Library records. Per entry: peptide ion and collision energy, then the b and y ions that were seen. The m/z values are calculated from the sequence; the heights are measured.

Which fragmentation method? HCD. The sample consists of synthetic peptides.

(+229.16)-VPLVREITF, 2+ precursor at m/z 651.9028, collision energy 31
[166.086 2](y1) [267.134 5](y2) [329.239 49](b1) [397.776 4](b5++) [462.297 5](b6++)
[487.787 1](y8++) [518.839 4](b7++) [539.375 5](b3) [569.363 9](b8++) [638.444 6](b4)
[665.362 2](y5) [764.430 1](y6) [877.514 1](y7) [974.567 100](y8)

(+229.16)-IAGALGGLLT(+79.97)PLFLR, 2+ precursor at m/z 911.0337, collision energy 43
[175.119 69](y1) [288.203 18](y2) [343.254 86](b1) [414.291 47](b2) [435.271 17](y3)
[471.313 63](b3) [542.350 71](b4) [548.355 5](y4) [645.408 100](y5) [655.434 27](b5)
[712.456 26](b6) [769.477 64](b7) [882.561 33](b8) [995.645 6](b9)

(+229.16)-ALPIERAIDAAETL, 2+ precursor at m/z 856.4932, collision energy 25
[132.102 2](y1) [233.150 8](y2) [301.207 16](b1) [362.192 2](y3) [414.291 44](b2)
[490.808 2](b7++) [504.266 2](y5) [547.350 6](b8++) [604.864 100](b9++) [619.293 1](y6)
[624.428 1](b4) [640.382 9](b10++) [675.901 14](b11++) [740.422 58](b12++) [753.471 6](b5)
[790.946 49](b13++) [909.572 1](b6) [959.516 3](y9) [1093.693 2](b8) [1208.720 3](b9)
[1279.757 1](b10) [1298.695 21](y12) [1350.794 3](b11) [1411.779 5](y13) [1479.837 3](b12)

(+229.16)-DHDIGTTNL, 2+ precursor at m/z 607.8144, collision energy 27
[132.102 3](y1) [246.145 41](y2) [345.197 5](b1) [347.193 23](y3) [355.687 12](b4++)
[384.198 21](b5++) [434.722 41](b6++) [435.719 3](y8++) [448.240 6](y4) [482.256 12](b2)
[485.246 34](b7++) [505.262 7](y5) [542.267 100](b8++) [597.283 48](b3) [618.346 8](y6)
[710.367 55](b4) [767.389 27](b5) [868.436 36](b6) [870.432 4](y8) [969.484 22](b7)

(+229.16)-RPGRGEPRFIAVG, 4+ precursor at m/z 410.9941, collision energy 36
[175.108 10](y2) [193.639 6](b1++) [270.676 1](b3++) [294.842 10](b6+++) [348.727 5](b4++)
[377.238 4](b5++) [379.226 53](b8+++) [380.229 1](y7++) [386.271 4](b1) [428.249 49](b9+++)
[441.759 23](b6++) [465.944 100](b10+++) [489.623 79](b11+++) [490.285 30](b7++) [522.646 2](b12+++)
[551.312 5](y10++) [568.336 1](b8++) [628.349 3](y12++) [641.870 5](b9++) [698.412 11](b10++)
[733.931 2](b11++) [759.451 4](y7)

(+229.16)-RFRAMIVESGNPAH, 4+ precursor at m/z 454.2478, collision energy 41
[156.077 100](y1) [193.639 2](b1++) [227.114 9](y2) [230.485 1](b3+++) [254.164 4](b4+++)
[297.844 8](b5+++) [324.167 14](y3) [335.539 4](b6+++) [345.224 1](b3++) [356.156 1](y7++)
[368.562 3](b7+++) [380.743 5](b4++) [386.271 4](b1) [411.576 2](b8+++) [446.263 18](b5++)
[502.805 12](b6++) [552.339 8](b7++) [582.263 2](y6) [616.860 5](b8++) [660.376 2](b9++)
[688.887 6](b10++) [745.909 2](b11++) [891.518 1](b5)

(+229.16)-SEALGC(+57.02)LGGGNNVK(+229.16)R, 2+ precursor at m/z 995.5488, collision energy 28
[175.119 100](y1) [317.202 28](b1) [446.245 70](b2) [517.282 88](b3) [630.366 70](b4)
[680.870 28](y11++) [687.387 36](b5) [772.930 37](y13++) [837.451 22](y14++) [847.418 45](b6)
[908.493 45](b14++) [960.502 47](b7) [1017.524 17](b8) [1030.595 67](y8) [1074.545 16](b9)
[1143.680 37](y9) [1245.609 17](b11) [1303.710 18](y10) [1360.732 91](y11) [1473.816 37](y12)
[1544.853 39](y13) [1815.979 47](b14)

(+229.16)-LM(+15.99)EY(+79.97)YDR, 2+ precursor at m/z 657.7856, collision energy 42
[175.119 100](y1) [290.146 7](y2) [343.254 31](b1) [453.209 4](y3) [490.290 3](b2)
[619.332 6](b3) [696.239 8](y4) [825.281 4](y5) [862.362 2](b4)

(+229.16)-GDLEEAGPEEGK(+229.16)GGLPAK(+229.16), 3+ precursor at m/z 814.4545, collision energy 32
[287.192 11](b1) [376.276 47](y1) [402.219 70](b2) [515.303 18](b3) [544.366 100](y3)
[593.390 53](y8++) [644.345 34](b4) [657.911 38](y9++) [714.471 9](y5) [770.959 27](y11++)
[771.493 63](y6) [773.388 53](b5) [799.469 53](y12++) [834.988 54](y13++) [835.935 41](b12++)
[844.425 40](b6) [864.446 23](b13++) [892.957 30](b14++) [899.509 35](y14++) [901.446 28](b7)
[949.499 59](b15++) [964.030 20](y15++) [1020.573 47](y16++) [1033.544 31](b17++) [1127.542 19](b9)
[1256.584 29](b10)

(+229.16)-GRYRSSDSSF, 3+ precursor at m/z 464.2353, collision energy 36
[166.086 100](y1) [222.150 8](b2++) [253.118 21](y2) [287.192 3](b1) [381.732 5](b4++)
[443.293 2](b2) [468.764 14](b6++) [526.278 67](b7++) [569.794 14](b8++) [606.356 3](b3)
[613.310 5](b9++)

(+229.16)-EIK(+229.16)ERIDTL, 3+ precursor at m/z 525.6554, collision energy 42
[132.102 29](y1) [233.150 29](y2) [359.213 63](b1) [415.281 100](b3++) [472.297 20](b2)
[479.802 83](b4++) [552.335 14](y7++) [557.853 20](b5++) [608.877 23](y8++) [614.395 6](b6++)
[617.362 23](y5) [671.908 6](b7++) [746.404 3](y6) [958.597 3](b4)